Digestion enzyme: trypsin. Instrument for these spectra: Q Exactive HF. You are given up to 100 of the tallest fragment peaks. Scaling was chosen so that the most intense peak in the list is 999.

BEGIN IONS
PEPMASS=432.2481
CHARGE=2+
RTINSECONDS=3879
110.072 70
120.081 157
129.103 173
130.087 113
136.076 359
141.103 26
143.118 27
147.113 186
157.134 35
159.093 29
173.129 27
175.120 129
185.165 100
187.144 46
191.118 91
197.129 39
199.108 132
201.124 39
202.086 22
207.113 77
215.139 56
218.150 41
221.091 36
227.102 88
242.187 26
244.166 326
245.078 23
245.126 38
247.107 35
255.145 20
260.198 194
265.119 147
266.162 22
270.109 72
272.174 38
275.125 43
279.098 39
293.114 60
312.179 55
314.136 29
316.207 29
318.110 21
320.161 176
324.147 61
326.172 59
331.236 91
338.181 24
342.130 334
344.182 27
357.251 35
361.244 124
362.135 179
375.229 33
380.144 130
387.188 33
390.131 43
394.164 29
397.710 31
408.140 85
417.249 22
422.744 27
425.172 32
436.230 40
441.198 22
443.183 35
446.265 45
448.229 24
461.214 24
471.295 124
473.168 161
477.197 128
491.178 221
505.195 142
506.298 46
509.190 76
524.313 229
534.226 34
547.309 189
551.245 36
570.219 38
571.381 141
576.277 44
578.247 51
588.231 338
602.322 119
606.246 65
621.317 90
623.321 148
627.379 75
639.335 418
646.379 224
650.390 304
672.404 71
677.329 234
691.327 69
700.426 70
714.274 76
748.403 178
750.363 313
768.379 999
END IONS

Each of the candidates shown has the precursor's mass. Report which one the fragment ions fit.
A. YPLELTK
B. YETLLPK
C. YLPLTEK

B
Matched b and y ions by option: 3 for A, 7 for B and 2 for C.

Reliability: high
Ions assigned: y1-H2O (129.103), y1-NH3 (130.087), imm Y (136.076), y1 (147.113), y2 (244.166), a2 (265.119), b2 (293.114), y3 (357.251), b3 (394.164), y5 (571.381), b5-H2O (602.322), y6 (700.426)